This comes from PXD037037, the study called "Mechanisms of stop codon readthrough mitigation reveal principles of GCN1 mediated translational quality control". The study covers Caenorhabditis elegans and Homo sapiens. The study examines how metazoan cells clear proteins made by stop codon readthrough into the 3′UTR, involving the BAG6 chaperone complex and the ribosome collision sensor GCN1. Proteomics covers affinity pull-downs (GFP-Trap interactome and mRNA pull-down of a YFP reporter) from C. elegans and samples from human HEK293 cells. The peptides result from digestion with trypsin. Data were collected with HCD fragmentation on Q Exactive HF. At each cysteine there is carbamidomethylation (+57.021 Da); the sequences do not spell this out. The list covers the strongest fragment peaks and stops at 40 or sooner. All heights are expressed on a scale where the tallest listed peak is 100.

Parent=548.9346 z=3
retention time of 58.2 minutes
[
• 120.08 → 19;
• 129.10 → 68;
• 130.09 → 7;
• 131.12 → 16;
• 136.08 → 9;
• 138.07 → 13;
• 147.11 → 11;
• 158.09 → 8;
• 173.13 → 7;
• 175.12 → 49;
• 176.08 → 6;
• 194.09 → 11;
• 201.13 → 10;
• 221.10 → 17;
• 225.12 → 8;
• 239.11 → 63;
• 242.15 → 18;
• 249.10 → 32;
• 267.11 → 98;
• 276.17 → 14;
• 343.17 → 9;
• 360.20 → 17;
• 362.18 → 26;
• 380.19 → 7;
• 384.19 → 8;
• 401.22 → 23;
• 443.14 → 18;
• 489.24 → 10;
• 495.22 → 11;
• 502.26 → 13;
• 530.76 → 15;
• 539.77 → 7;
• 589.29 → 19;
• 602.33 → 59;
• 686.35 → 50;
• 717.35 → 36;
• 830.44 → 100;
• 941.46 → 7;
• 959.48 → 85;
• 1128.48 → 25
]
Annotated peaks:
Imm-F: 120.08
y1-NH3: 158.09
y1: 175.12
b2-NH3: 225.12
b2: 242.15
y3-NH3: 384.19
y3: 401.22
int(PDDD): 443.14
y4: 502.26
y5: 589.29
y6: 686.35
y10: 1128.48
Likeliest peptide: IQFKPDDDPSTPER (prob. 99%)
Explained intensity: 25% | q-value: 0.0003 | From protein: K Homology domain-containing protein (fubl-1, Q17936) | Protein positions: 282-295 | Species: Caenorhabditis elegans | Neutral mass: 1643.782 Da | Stretches of unproven order: I1-Q2, F3-K4, P5-D8, P12-E13